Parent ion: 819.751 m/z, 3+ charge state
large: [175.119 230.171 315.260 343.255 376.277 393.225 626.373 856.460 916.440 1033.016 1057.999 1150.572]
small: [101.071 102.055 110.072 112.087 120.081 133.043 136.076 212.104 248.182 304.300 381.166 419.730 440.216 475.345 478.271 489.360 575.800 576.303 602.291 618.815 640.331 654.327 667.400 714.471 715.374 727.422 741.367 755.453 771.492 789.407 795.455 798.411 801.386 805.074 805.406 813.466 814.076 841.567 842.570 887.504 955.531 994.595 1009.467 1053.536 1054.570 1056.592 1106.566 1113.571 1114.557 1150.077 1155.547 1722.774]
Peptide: no confident match
Neutral mass: 2456.231 Da

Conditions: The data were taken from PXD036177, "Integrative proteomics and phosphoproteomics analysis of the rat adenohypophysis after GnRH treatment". Taxonomy: Rattus norvegicus. Sample conditions: material: adenohypophysis; multiplexed conditions: negative control and GnRH (gonadorelin) treated. Digestion protease: trypsin. Measured on Q Exactive HF (HCD).